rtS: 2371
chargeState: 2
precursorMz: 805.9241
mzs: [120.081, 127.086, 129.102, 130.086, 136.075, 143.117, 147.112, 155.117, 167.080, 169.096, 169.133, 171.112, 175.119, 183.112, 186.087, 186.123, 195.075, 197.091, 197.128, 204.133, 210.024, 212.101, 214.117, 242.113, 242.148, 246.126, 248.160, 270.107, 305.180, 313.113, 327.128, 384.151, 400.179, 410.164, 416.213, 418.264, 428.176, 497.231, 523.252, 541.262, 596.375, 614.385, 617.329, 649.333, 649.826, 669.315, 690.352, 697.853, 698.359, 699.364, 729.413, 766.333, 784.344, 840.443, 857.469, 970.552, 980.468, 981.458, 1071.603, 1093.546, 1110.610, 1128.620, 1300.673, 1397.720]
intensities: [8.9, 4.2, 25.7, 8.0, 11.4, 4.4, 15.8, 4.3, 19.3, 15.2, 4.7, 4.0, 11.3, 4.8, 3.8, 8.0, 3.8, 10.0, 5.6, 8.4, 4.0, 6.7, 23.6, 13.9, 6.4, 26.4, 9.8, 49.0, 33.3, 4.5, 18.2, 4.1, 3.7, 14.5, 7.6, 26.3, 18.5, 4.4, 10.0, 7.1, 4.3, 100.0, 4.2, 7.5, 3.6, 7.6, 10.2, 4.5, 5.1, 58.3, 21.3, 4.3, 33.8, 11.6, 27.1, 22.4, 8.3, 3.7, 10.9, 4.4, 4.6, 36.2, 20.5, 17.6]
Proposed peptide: VNPD(cam)GTIQDPVLGTK [0.90]
PTMs: carbamidomethylation on D4 | Formula: C69H115N19O25 | Theoretical neutral mass: 1609.8312 Da | Error: +1.5 ppm | Explained intensity: 72% | Bonds covered: 12 of 14 | Protein match: Rieske domain-containing protein (PTTT1_LOCUS2448, A0A8J9X0V7) | Position in protein: 55-69 | Organism: Phaeodactylum tricornutum | Order not shown by the fragments: V1-N2, P10-V11
Matched peaks:
m/z 129.102: y1-H2O
m/z 130.086: y1-NH3
m/z 143.117: internal LG-CO
m/z 147.112: y1
m/z 169.133: internal PV-CO
m/z 171.112: internal LG
m/z 186.123: a2
m/z 197.091: b2-NH3
m/z 197.128: internal PV
m/z 212.101: internal NP
m/z 214.117: b2
m/z 242.113: internal PD(cam)-CO
m/z 242.148: internal IQ
m/z 248.160: y2
m/z 270.107: internal PD(cam)
m/z 305.180: y3
m/z 327.128: internal PD(cam)G
m/z 384.151: internal NPD(cam)
m/z 418.264: y4
m/z 428.176: internal PD(cam)GT
m/z 541.262: internal PD(cam)GTI
m/z 596.375: y6-H2O
m/z 614.385: y6
m/z 669.315: internal PD(cam)GTIQ
m/z 690.352: y13-H2O^2
m/z 699.364: y13^2
m/z 729.413: y7
m/z 840.443: y8-NH3
m/z 857.469: y8
m/z 970.552: y9
m/z 1071.603: y10
m/z 1110.610: y11-H2O
m/z 1128.620: y11
m/z 1300.673: y12
m/z 1397.720: y13

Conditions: The biological material was derived from Phaeodactylum tricornutum. Experimental condition: material: cells. Protease for the digest: trypsin. Measurements were performed with Q Exactive Plus as the instrument.